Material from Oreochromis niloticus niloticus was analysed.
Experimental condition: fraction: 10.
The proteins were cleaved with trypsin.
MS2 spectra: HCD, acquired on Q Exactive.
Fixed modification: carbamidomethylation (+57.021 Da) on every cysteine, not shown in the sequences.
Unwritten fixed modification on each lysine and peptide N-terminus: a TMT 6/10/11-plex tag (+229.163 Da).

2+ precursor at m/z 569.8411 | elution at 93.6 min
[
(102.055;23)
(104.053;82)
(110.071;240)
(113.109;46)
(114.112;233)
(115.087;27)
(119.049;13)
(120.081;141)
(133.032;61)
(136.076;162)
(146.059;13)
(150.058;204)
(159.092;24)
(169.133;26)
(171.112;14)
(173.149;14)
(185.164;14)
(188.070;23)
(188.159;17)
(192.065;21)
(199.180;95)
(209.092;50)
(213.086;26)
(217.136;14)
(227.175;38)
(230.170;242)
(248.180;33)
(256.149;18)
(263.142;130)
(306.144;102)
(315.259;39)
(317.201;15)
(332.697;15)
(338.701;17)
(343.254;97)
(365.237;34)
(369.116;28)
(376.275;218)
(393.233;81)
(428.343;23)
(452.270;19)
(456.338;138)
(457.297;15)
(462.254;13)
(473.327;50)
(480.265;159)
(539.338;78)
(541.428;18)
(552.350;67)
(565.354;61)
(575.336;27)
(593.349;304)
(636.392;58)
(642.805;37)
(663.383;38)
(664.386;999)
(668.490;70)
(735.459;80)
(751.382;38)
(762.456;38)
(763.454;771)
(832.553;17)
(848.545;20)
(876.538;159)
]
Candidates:
1. YSLAVLLM | 99%
Modified residues: only the fixed ones
Precursor error: +0.5 ppm
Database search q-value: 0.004
Precursor neutral mass: 1137.668 Da
Stretches of unproven order: none
Interpreted peaks:
[
(102.055;23) "unknown"
(104.053;82) "imm(M)"
(110.071;240) "unknown"
(113.109;46) "unknown"
(114.112;233) "unknown"
(115.087;27) "unknown"
(119.049;13) "unknown"
(120.081;141) "unknown"
(133.032;61) "unknown"
(136.076;162) "imm(Y)"
(146.059;13) "unknown"
(150.058;204) "y1"
(159.092;24) "unknown"
(169.133;26) "unknown"
(171.112;14) "int(AV)"
(173.149;14) "unknown"
(185.164;14) "unknown"
(188.070;23) "unknown"
(188.159;17) "unknown"
(192.065;21) "unknown"
(199.180;95) "int(LL-CO)"
(209.092;50) "unknown"
(213.086;26) "unknown"
(217.136;14) "unknown"
(227.175;38) "int(LL)"
(230.170;242) "whole tag"
(248.180;33) "unknown"
(256.149;18) "unknown"
(263.142;130) "y2"
(306.144;102) "unknown"
(315.259;39) "unknown"
(317.201;15) "unknown"
(332.697;15) "unknown"
(338.701;17) "unknown"
(343.254;97) "unknown"
(365.237;34) "a1"
(369.116;28) "unknown"
(376.275;218) "unknown"
(393.233;81) "b1"
(428.343;23) "unknown"
(452.270;19) "a2"
(456.338;138) "unknown"
(457.297;15) "unknown"
(462.254;13) "b2-H2O"
(473.327;50) "unknown"
(480.265;159) "b2"
(539.338;78) "unknown"
(541.428;18) "unknown"
(552.350;67) "unknown"
(565.354;61) "a3"
(575.336;27) "b3-H2O"
(593.349;304) "b3"
(636.392;58) "a4"
(642.805;37) "unknown"
(663.383;38) "unknown"
(664.386;999) "b4"
(668.490;70) "unknown"
(735.459;80) "a5"
(751.382;38) "unknown"
(762.456;38) "unknown"
(763.454;771) "b5"
(832.553;17) "unknown"
(848.545;20) "a6"
(876.538;159) "b6"
]